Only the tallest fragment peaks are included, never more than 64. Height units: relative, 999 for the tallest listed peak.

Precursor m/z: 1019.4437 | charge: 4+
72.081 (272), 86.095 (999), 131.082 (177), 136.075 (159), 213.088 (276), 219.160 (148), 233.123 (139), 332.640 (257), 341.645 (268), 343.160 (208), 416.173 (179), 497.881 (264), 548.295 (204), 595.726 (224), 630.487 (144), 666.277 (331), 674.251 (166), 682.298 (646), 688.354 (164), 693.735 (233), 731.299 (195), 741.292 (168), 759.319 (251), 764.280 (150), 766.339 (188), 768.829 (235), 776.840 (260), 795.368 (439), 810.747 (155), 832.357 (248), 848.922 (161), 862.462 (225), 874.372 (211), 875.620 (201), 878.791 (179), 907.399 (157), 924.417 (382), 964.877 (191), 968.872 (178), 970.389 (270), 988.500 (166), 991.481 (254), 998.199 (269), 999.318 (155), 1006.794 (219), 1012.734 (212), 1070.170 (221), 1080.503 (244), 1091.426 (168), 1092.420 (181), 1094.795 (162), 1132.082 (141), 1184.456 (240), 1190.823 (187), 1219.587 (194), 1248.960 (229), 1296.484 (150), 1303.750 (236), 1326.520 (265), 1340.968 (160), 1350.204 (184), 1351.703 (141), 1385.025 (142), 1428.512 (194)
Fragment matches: 86.095 is immonium L/I, 682.298 is y5, 795.368 is y6, 924.417 is y7, 666.277 is b11 2+, 72.081 is immonium V, 341.645 is y5 2+, 776.840 is y14 2+, 332.640 is y5-H2O 2+, 1080.503 is y9, 1184.456 is b10, 1091.426 is b18 2+, 136.075 is immonium Y, 907.399 is y7-NH3, 764.280 is PDDC(+57.02)YI internal
Top hit: LIC(+57.02)EDGTEHEFEAPDDC(+57.02)YILDSAENAGVELPYSC(+57.02)R
Confidence: toss-up, 60%
Observed mass: 4073.746 Da

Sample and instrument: Sample species: Morus alba. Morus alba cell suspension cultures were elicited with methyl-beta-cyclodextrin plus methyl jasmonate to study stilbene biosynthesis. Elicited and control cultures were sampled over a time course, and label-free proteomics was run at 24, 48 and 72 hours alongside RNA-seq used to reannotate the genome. The sample: material: suspension culture cells; extract: total protein, phenol extraction, tryptic digest; treatment: control (unelicited); time: 72 h. Proteolysis was carried out with trypsin. Fragmentation was carried out by CID, with 6550 iFunnel Q-TOF LC/MS as the instrument.